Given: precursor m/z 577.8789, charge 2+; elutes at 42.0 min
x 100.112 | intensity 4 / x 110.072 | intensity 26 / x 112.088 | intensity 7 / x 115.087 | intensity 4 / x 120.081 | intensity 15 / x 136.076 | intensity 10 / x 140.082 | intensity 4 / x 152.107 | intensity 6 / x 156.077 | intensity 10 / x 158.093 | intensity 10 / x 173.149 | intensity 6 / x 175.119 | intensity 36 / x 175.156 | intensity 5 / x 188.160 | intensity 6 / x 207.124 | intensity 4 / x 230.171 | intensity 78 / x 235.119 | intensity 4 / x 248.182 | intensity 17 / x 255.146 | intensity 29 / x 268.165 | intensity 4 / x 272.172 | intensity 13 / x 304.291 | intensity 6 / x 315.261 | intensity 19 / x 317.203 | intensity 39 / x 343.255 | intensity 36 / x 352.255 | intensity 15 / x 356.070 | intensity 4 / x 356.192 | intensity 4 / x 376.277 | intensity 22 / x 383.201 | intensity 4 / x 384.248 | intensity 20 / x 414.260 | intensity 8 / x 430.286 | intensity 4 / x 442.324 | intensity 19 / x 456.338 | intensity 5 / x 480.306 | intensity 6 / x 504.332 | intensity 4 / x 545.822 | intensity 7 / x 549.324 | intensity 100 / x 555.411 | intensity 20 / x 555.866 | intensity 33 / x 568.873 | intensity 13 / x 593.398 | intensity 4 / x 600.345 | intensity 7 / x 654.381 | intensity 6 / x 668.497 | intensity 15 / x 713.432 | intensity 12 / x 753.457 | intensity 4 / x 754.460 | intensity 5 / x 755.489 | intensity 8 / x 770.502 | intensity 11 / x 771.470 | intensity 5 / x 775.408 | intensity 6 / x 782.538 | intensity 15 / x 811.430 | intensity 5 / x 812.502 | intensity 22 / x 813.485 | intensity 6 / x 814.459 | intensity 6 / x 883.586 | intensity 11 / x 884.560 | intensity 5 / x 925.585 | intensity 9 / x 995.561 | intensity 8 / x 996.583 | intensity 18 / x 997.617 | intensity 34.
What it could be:
#1 (+229.16)-LVLINTPR [0.99]
Molecular formula: C50[13C]4H96N13[15N]O13
Precursor mass error: +4.0 ppm
Explained intensity: 40%
Cleavages seen: 7 of 7
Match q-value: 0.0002
Protein match: Putative hydroxypyruvate isomerase (Hyi, F1LZJ4)
Protein positions: 59-66
Protein's organism: Rattus norvegicus
Stretches of unproven order: none
Fragment matches: imm R-NH3 112.09, y1-NH3 158.09, y1 175.12, cleaved tag 230.17, y2-NH3 255.15, y2 272.17, a1 315.26, b1 343.26, y3-NH3 356.19, b2 442.32, b3 555.41, precursor-H2O++ 568.87, y5 600.35, b4 668.50, y6 713.43, b5 782.54, y7 812.50, b6 883.59

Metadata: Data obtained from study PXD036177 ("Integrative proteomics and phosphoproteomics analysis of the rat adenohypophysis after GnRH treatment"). The sample under study is from Rattus norvegicus. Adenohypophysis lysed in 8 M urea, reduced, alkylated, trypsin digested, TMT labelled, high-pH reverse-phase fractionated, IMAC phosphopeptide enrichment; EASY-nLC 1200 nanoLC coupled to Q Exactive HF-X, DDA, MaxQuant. Conditions of this sample: material: adenohypophysis; multiplexed conditions: negative control and GnRH (gonadorelin) treated. The enzyme used for digestion was trypsin. The method of fragmentation was HCD.